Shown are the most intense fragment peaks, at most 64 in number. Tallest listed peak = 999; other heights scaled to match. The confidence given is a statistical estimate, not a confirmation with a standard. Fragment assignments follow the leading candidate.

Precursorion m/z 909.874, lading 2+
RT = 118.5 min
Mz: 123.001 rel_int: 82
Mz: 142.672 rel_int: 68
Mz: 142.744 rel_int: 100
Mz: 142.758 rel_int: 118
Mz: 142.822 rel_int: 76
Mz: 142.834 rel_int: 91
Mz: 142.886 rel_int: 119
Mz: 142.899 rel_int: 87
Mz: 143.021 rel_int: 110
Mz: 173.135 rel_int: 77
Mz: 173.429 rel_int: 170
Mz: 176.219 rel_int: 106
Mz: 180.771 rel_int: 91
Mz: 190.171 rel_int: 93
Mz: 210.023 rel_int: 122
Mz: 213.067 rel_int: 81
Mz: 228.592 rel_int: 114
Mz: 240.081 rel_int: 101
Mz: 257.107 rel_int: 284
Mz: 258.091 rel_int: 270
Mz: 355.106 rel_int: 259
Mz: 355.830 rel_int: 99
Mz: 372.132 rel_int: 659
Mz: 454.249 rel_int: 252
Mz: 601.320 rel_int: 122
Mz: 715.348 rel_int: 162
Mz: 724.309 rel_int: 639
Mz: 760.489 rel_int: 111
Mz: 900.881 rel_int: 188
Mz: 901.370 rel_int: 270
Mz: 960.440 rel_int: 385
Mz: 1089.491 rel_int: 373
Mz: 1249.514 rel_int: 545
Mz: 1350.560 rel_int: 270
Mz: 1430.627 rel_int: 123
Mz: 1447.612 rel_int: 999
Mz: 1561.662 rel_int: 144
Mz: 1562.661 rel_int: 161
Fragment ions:
- 1447.612: y(11)
- 372.132: b(3)
- 724.309: y(11)++
- 1249.514: y(9)
- 960.440: y(7)
- 1089.491: y(8)
- 1350.560: y(10)
- 258.091: b(2)
- 901.370: parent-NH3++
- 355.106: b(3)-NH3
- 454.249: y(3)
- 900.881: parent-H2O++
- 715.348: y(5)
- 1562.661: y(12) isotope
- 1561.662: y(12)
- 601.320: y(4)
- 240.081: b(2)-H2O
Candidates, best first:
1. C[Carbamidomethyl]PNPTC[Carbamidomethyl]ENMNFSWR[Label:13C(6)]: 0.99
Monoisotopic mass: 1817.7379 Da | Share of listed intensity explained: 71% | Protein match: RNA-binding protein FUS (FUS, P35637) | Position in protein: 428-441 | Taxon: Homo sapiens | Residues whose order the peaks leave open: C1-P2, N8-M9, S12-R14

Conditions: Taxonomy: Homo sapiens. The sample: strain: HEK293T; material: cells; extract: FLAG pull-down of PP7-tagged RNA. Enzyme used for proteolysis: trypsin. Mass spectrometer Orbitrap Fusion, fragmentation HCD.